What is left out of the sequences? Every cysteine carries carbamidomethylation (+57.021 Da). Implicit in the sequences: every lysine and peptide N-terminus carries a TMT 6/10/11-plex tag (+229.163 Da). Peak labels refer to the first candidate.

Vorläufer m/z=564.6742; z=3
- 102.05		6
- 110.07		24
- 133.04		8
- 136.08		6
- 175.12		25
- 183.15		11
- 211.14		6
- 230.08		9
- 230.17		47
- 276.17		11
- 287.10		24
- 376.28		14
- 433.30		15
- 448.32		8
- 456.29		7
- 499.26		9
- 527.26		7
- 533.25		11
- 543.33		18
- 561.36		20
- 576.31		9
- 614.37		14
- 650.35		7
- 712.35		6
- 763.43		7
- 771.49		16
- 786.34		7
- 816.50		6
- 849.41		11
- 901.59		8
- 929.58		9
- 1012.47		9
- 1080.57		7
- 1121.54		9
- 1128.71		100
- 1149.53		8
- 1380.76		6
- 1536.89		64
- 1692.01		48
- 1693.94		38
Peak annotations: y1 376.28, y3 650.35, y4 763.43, b3 816.50, b4 929.58, b4-H2O^2 456.29, a4 901.59, precursor 1692.01, imm. C(cam) 133.04, tag ion 230.17
Proposed sequence: DNKILCNK (90%)
Modified residues: only the fixed ones; Elemental formula: C65[13C]12H133N16[15N]3O20S; Theoretical neutral mass: 1691.0009 Da; Intensity explained: 24%; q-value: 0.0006; Protein match: Four and a half LIM domains protein 1 (FHL1, Q13642); Residues: 84-91; Species: Homo sapiens; Precursor neutral mass: 1691.001 Da; Order not fixed by the main ion series: D1-K3, C6-N7

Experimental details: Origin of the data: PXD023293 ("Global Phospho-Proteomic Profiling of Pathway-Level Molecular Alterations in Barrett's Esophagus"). This sample is of Homo sapiens origin. Sample details: material: esophageal biopsy; multiplexed: Barrett's esophagus, paired adjacent normal and non-Barrett's control biopsies. The protease here was trypsin. Spectra from Q Exactive HF-X. Fragment m/z values are singly charged equivalents where a charge could be assigned, and as recorded otherwise.